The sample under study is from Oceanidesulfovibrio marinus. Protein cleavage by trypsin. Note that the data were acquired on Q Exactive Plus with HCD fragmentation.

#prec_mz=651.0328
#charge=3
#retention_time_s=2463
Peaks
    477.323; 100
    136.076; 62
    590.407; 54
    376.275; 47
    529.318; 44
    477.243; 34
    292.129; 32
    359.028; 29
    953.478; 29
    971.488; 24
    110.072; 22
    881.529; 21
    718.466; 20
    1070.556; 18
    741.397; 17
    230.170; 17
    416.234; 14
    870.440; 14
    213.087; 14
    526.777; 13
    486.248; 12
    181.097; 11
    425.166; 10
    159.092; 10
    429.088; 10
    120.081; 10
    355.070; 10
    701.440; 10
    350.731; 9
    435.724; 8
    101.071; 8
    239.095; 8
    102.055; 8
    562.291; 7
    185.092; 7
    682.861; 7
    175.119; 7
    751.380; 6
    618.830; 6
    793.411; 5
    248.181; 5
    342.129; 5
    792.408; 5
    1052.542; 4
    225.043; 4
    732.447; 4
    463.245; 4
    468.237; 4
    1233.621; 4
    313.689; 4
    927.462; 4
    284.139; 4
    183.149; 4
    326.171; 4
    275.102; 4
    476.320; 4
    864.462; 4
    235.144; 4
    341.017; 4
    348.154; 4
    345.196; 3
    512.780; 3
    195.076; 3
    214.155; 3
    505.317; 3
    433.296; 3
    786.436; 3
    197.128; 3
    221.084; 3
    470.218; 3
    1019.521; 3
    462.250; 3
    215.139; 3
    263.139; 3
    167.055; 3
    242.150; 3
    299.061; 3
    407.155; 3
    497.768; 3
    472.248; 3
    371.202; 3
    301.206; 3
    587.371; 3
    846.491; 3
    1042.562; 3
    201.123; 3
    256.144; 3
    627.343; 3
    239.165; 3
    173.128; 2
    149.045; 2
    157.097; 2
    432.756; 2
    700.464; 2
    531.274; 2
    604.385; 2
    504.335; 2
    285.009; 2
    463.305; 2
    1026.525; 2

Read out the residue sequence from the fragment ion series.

The 3+ precursor at m/z 651.0328 corresponds to a neutral mass of 1950.077 Da.

y ladder from the C-terminus, baseline water + proton = 19.018:
y1 376.275: +357.257 = K(+229.16)
y2 477.323: +101.048 = T
y3 590.407: +113.084 = L/I
y4 718.466: +128.059 = Q
y5 881.529: +163.063 = Y
Remainder from the last y ion to MH+: 1069.55 = a stretch that the mass alone does not identify

b ladder as read from the N-terminus, with a proton (1.007) as the base:
b1 301.206: +300.199 = A with the terminal +229.16
b2 416.234: +115.028 = D
b3 529.318: +113.084 = L/I
b5 741.397: +212.079 = a gap (could be D + P, in either order)
b6 870.440: +129.043 = E
b7 971.488: +101.048 = T
b8 1070.556: +99.068 = V
b9 1233.621: +163.065 = Y

What the steps support is (tmt)-ADL<gap 212.079>ETVYQLTK(tmt); they leave the rest open. L is written for L/I.

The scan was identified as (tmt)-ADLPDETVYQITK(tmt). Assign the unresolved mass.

212.079 = PD (calculated 212.080)
The peptide's calculated mass is 1950.072 Da.

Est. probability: 0.99
Peak annotations: 101.071 (immonium Q), 102.055 (immonium E), 136.076 (immonium Y), 173.128 (int(TV-CO)), 185.092 (int(PD-CO)), 197.128 (int(IT-H2O)), 201.123 (int(TV)), 213.087 (int(PD)), 214.155 (int(QI-CO)), 215.139 (int(IT)), 230.170 (intact tag), 235.144 (int(VY-CO)), 239.165 (y2^2+), 242.150 (int(QI)), 263.139 (int(VY)), 292.129 (int(YQ)), 301.206 (b1), 326.171 (int(DLP)), 342.129 (int(PDE)), 350.731 (y4-H2O^2+), 376.275 (y1), 416.234 (b2), 432.756 (y5-NH3^2+), 477.323 (y2), 529.318 (b3), 590.407 (y3), 701.440 (y4-NH3), 718.466 (y4), 741.397 (b5), 870.440 (b6), 881.529 (y5), 953.478 (b7-H2O), 971.488 (b7), 1042.562 (a8), 1052.542 (b8-H2O), 1070.556 (b8), 1233.621 (b9)